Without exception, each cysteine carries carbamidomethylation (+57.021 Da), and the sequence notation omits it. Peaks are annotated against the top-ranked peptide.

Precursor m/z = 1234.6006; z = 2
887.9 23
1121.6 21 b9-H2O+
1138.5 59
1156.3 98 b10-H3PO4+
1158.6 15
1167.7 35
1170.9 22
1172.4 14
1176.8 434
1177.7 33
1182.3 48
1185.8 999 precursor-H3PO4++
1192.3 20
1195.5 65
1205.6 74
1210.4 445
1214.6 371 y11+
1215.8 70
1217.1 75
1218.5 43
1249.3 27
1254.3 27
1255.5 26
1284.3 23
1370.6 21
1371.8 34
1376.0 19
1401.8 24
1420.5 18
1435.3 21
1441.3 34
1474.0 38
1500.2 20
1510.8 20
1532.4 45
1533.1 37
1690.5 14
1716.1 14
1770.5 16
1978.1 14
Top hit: ERS(ph)PVELFTDPGEKVEVMLGR
Reliability: weak
Other candidates: ERSPVELFT(ph)DPGEKVEVMLGR [very weak]
Localization is not certain.

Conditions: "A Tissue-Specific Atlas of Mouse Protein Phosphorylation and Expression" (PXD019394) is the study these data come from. Biological source: Mus musculus. Sample conditions: run type: fraction series; material: testis; extract: phosphopeptides, SCX-IMAC enrichment; fraction: 11. Enzymatic digestion was performed using trypsin. Fragmentation: CID; instrument: LTQ Orbitrap. Fragment m/z values are accurate only to about 0.5.